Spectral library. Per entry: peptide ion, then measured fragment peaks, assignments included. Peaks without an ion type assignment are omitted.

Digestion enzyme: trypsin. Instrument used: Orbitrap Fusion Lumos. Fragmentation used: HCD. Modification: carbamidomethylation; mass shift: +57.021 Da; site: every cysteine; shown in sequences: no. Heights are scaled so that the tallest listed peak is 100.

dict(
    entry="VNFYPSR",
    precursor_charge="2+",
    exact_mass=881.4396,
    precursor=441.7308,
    peakList={120.082: (28, "F immonium"), 136.077: (26, "Y immonium"), 158.093: (5, "y1-17"), 175.120: (36, "y1"), 185.093: (5, "int(PS)"), 186.126: (8, "a2"), 197.094: (19, "b2-17"), 214.121: (45, "b2"), 234.126: (16, "int(NF-28)"), 245.127: (5, "y2-17"), 262.120: (7, "int(NF)"), 262.151: (5, "y2"), 341.196: (6, "y3-18"), 342.180: (31, "y3-17"), 344.162: (6, "b3-17"), 359.206: (99, "y3"), 361.190: (6, "b3"), 505.245: (10, "y4-17"), 522.271: (59, "y4"), 651.333: (5, "y5-18"), 669.340: (100, "y5"), 766.355: (15, "y6-17"), 783.386: (57, "y6")}
)
Chance of being right: 0.99